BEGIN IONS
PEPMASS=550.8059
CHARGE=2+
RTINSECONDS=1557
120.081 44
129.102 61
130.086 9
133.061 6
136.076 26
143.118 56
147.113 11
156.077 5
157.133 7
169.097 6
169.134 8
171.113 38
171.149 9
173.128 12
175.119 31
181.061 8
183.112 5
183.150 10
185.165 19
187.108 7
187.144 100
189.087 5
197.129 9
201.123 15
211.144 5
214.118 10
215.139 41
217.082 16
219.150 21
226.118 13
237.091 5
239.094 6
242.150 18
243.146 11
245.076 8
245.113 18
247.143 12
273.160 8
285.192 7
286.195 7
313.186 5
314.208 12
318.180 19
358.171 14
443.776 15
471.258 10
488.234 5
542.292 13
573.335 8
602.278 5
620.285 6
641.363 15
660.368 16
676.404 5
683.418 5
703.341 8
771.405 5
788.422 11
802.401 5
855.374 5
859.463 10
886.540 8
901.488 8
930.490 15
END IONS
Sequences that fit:
* AVAAQSGILDR (prob. 0.99)
Modifications: none | Elemental formula: C46H81N15O16 | Precursor error: -1.2 ppm | Cleavages seen: 6 of 10 | Protein: Sulfide:quinone oxidoreductase, mitochondrial (Sqor, Q9R112) | Protein positions: 348-358 | Taxon: Mus musculus | Specificity: one end was not made by the enzyme
Fragment assignments: 175.119 y1, 573.335 y5, 660.368 y6, 788.422 y7, 859.463 y8, 171.113 b2, 242.150 b3, 313.186 b4, 771.405 y7-NH3, 143.118 a2, 285.192 a4, 542.292 p-NH3^2+, 358.171 internal AAQS

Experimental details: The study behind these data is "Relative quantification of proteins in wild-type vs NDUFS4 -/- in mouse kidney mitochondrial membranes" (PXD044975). Sampled organism(s): Mus musculus. Digested with trypsin. Acquired on Q Exactive HF with HCD.